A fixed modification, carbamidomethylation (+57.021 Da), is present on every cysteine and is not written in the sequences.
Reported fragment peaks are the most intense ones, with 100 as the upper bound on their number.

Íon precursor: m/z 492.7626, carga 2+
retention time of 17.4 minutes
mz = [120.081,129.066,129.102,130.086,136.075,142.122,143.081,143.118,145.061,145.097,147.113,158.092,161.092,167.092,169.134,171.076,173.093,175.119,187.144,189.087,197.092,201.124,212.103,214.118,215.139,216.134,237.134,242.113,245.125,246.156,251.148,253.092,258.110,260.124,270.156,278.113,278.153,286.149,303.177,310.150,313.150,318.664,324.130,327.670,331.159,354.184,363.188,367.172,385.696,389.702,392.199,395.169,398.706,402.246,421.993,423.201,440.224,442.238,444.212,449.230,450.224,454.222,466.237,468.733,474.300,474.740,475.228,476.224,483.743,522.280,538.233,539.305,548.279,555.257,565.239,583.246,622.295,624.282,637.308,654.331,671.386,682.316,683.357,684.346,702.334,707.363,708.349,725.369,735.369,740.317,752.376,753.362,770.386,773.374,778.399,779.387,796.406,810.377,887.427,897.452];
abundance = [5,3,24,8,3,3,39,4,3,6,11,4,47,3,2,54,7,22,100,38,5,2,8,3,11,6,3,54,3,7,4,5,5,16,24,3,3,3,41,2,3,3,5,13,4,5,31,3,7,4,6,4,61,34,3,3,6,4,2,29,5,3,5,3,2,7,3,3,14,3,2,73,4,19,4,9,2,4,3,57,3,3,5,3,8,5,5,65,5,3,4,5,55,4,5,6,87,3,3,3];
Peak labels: y1 +K 147.113; y2 +M 278.153; y3 +N 392.199; y4 +Y 555.257; y5 +K 683.357; y6 +S 770.386; y6++ 385.696; y7++ +I 442.238; b2 +TI 215.139; b6 707.363; y1-H2O 129.102; y1-NH3 130.086; y4-NH3 538.233; y6-H2O 752.376; y6-NH3 753.362; a2 187.144; Imm-Y 136.075
Sequence: TISKYNMK
Probability correct: 99%
Molecular formula: C43H73N11O13S | Calculated monoisotopic mass: 983.5110 Da | Matched intensity: 20% | From protein: Complement component c3-1 (C3, F8R8R0) | Residues: 1411-1418 | Measured neutral mass: 983.511 Da

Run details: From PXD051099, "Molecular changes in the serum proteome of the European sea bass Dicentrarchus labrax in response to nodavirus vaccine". The material is from Dicentrarchus labrax. The study characterises the serum proteome of European sea bass by shotgun proteomics and compares serum from fish vaccinated against red-spotted grouper nervous necrosis nodavirus (RGNNV) with serum from unvaccinated fish. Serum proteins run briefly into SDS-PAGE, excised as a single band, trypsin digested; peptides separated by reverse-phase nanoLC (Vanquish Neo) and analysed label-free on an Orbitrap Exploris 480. Sample conditions: material: blood serum. The protease used was trypsin. For these measurements the instrument was Orbitrap Exploris 480.